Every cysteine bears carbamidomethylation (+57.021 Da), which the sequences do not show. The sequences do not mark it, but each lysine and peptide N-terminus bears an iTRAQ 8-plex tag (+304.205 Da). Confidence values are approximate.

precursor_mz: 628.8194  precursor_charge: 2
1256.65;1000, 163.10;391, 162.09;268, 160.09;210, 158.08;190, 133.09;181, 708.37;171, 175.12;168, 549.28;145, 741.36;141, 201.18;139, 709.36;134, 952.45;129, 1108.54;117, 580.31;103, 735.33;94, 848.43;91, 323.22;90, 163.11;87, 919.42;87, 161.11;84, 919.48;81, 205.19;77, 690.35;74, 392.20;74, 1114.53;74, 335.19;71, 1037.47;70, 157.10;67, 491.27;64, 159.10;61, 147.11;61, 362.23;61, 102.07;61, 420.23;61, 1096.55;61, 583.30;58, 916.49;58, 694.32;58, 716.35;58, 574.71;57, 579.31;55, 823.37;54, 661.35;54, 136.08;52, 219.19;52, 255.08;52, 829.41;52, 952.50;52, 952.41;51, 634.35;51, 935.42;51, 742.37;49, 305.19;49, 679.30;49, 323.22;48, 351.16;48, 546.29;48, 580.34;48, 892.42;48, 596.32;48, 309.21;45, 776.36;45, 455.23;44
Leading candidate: EDEGIAYR (0.90)
Modified residues: only the fixed ones
Elemental formula: C47[13C]7H85N14[15N]O19
Calculated mass: 1255.6351 Da
Cleavages seen: 5 of 7
Residues whose order the peaks leave open: E1-D2, E3-G4
Fragment assignments:
y1 175.12
y6 708.37
b2 549.28
b4 735.33
b5 848.43
b6 919.48
y3-NH3 392.20
y6-H2O 690.35
precursor 1256.65

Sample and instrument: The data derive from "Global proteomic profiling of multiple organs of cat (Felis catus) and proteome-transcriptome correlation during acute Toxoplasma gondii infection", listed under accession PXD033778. This sample is of Felis catus origin. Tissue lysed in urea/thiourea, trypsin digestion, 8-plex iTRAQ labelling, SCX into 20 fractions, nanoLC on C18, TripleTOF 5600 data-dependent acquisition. Recorded for this sample: time: 7 days post-infection. Digestion enzyme: trypsin. Run on TripleTOF 5600.